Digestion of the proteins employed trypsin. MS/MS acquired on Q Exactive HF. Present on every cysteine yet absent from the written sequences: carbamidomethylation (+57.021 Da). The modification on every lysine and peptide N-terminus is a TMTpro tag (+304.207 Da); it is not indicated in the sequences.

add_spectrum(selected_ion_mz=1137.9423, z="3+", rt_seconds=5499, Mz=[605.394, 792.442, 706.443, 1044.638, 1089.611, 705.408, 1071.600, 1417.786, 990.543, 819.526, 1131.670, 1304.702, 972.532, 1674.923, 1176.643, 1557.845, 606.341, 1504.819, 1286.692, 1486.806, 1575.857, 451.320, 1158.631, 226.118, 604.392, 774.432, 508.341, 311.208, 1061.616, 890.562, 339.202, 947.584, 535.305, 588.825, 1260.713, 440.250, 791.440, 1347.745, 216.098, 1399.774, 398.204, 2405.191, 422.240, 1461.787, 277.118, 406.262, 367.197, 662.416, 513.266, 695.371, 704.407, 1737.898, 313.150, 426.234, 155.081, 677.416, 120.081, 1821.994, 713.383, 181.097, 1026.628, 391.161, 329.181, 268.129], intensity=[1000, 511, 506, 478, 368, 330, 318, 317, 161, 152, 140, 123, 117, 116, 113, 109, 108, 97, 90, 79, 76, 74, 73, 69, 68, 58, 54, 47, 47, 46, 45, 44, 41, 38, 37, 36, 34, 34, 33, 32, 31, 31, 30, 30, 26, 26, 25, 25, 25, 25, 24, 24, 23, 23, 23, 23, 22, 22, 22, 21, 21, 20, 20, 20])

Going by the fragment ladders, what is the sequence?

Precursor (3+) at m/z 1137.9423: neutral mass 3410.805 Da.

Series: y; read from: C-terminus; start: water plus a proton (19.018):
y1 451.320: +432.302 = K(+304.21)
y2 508.341: +57.021 = G
y3 605.394: +97.053 = P
y4 706.443: +101.049 = T
y5 819.526: +113.083 = L/I
y6 890.562: +71.036 = A
y7 947.584: +57.022 = G
y8 1044.638: +97.054 = P
y9 1131.670: +87.032 = S
y10 1260.713: +129.043 = E
y11 1347.745: +87.032 = S
y12 1461.787: +114.042 = N
y14 1737.898: +276.111 = possibly E + F
MH+ - last y ion: 1673.91 = a gap (residues unknown)

We read the b series from the N-terminus, starting from a proton (1.007):
b1 406.262: +405.255 = T with the terminal +304.21
b2 535.305: +129.043 = E
b3 606.341: +71.036 = A
b4 705.408: +99.067 = V
b5 792.442: +87.034 = S
b7 990.543: +198.101 = possibly P + T
b8 1089.611: +99.068 = V
b9 1176.643: +87.032 = S
b10 1304.702: +128.059 = Q
b11 1417.786: +113.084 = L/I
b12 1504.819: +87.033 = S
b13 1575.857: +71.038 = A
b14 1674.923: +99.066 = V
b15 1821.994: +147.071 = F

The complement of y 1461.787 lies 129.04 from b 1821.994: E

Putting the steps together: TEAVS[gap 198.101]VSQLSAVFENSESPGALTPGK. This is not a full sequence. L stands for leucine or isoleucine, which have the same mass.

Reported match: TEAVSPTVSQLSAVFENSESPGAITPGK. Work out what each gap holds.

198.101 Da is PT, whose residues add up to 198.100.
The peptide's calculated mass is 3410.807 Da.

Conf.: 99%
Assignments: y1 at 451.320, y2 at 508.341, y3 at 605.394, y4 at 706.443, y5 at 819.526, y6 at 890.562, y7 at 947.584, y8 at 1044.638, y9 at 1131.670, y10 at 1260.713, y11 at 1347.745, y12 at 1461.787, y14 at 1737.898, b1 at 406.262, b2 at 535.305, b3 at 606.341, b4 at 705.408, b5 at 792.442, b7 at 990.543, b8 at 1089.611, b9 at 1176.643, b10 at 1304.702, b11 at 1417.786, b12 at 1504.819, b13 at 1575.857, b14 at 1674.923, b15 at 1821.994, y8-H2O at 1026.628, b5-H2O at 774.432, b7-H2O at 972.532, b8-H2O at 1071.600, b9-H2O at 1158.631, b10-H2O at 1286.692, b11-H2O at 1399.774, b12-H2O at 1486.806, b13-H2O at 1557.845, a4 at 677.416, a8 at 1061.616, int PG at 155.081, int SQ at 216.098, int PGA at 226.118, int FE at 277.118, int SPGA at 313.150, int SQL at 329.181, int PGAI at 339.202, int FEN at 391.161, int PGAIT at 440.250, int PTVSQ at 513.266, Imm-F at 120.081